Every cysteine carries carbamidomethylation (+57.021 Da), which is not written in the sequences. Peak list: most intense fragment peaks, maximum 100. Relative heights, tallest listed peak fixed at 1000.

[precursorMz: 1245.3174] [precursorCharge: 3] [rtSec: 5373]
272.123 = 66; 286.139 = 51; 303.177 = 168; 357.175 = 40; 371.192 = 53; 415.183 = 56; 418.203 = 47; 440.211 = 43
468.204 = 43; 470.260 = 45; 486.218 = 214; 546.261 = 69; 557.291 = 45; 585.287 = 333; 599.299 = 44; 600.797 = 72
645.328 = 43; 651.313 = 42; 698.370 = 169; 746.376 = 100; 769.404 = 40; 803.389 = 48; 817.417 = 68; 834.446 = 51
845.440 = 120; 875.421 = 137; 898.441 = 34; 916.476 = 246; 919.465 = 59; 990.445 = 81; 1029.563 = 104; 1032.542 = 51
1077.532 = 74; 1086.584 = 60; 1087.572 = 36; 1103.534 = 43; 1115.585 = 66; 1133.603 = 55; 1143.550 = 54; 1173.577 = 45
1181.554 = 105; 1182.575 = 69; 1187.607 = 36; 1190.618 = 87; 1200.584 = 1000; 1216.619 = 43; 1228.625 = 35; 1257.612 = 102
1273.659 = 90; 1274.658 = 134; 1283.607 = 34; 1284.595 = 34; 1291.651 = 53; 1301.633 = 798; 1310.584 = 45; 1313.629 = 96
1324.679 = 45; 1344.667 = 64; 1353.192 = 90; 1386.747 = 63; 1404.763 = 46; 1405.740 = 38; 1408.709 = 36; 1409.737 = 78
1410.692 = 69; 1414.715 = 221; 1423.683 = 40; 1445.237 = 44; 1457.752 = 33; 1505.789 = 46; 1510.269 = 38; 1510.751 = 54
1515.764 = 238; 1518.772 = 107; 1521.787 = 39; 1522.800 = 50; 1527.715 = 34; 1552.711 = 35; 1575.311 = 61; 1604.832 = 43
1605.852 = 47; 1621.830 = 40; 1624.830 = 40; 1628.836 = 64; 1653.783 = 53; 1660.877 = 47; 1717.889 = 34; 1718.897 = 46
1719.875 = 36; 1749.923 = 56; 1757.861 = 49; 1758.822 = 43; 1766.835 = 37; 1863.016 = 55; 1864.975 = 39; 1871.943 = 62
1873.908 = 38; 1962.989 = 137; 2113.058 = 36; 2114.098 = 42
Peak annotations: y3 at 303.177, y4 at 418.203, y5 at 546.261, y6 at 645.328, y7 at 746.376, y8 at 875.421, y9 at 990.445, y10 at 1103.534, y11 at 1200.584, y11++ at 600.797, y12 at 1301.633, y12++ at 651.313, y13 at 1414.715, y14 at 1515.764, y15 at 1628.836, y16 at 1757.861, y17 at 1871.943, y19 at 2113.058, y24++ at 1324.679, y25++ at 1353.192, y26++ at 1409.737, y27++ at 1445.237, y28++ at 1518.772, y29++ at 1575.311, y30++ at 1624.830, b3 at 286.139, b4 at 415.183, b5 at 486.218, b6 at 585.287, b7 at 698.370, b8 at 845.440, b9 at 916.476, b10 at 1029.563, b11 at 1086.584, b12 at 1187.607, b15 at 1522.800, b16 at 1621.830, b17 at 1749.923, b18 at 1863.016, y11-H2O at 1182.575, y12-H2O at 1283.607, y12-NH3 at 1284.595, y22-H2O++ at 1216.619, y25-NH3++ at 1344.667, y28-NH3++ at 1510.269, b5-H2O at 468.204, a6 at 557.291, AEA internal at 272.123, INE internal at 357.175, VAEA internal at 371.192, INEL internal at 470.260
Candidates, best first:
1) DVAEAVIFALGTPTHVQINELTITPLDETVQDARG (confidence 99%)
Cleavages seen: 28 of 34; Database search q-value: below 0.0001; Protein's organism: Nasonia vitripennis

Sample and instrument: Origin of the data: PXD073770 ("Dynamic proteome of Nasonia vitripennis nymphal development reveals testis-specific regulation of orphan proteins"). The sample analysed here came from Nasonia vitripennis. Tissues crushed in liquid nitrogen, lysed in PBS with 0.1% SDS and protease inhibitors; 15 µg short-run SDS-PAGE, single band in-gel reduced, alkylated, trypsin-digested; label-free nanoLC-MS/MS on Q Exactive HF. Digestion protease: trypsin. The peptides were measured on Q Exactive HF.